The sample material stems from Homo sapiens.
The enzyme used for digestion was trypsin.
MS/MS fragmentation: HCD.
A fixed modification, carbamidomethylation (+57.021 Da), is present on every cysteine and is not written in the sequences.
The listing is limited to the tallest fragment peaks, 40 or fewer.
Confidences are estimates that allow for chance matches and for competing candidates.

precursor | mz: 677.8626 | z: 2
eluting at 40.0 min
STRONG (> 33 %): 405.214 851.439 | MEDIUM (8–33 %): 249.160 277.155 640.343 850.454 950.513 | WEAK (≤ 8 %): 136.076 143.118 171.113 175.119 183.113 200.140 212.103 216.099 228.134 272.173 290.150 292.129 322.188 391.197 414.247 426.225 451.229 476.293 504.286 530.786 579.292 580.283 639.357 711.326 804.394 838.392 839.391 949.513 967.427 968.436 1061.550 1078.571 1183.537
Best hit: LYQVPNPQ[Deamidated]AAPR
Probability: 0.80
Runners-up: LYQVPN[Deamidated]PQAAPR (confidence 0.15)
Protein match: Enhancer of filamentation 1 (NEDD9, Q14511); Location: 91-102
Fragment matches under the best match:
136.076: immonium Y
175.119: y(1)
200.140: internal QV-CO
212.103: internal PN
228.134: internal QV
249.160: a(2)
272.173: y(2)
277.155: b(2)
292.129: internal YQ
391.197: internal YQV
405.214: b(3)
414.247: y(4)
426.225: y(8)++
504.286: b(4)
640.343: y(6)
851.439: y(8)
950.513: y(9)
1061.550: y(10)-NH3
1078.571: y(10)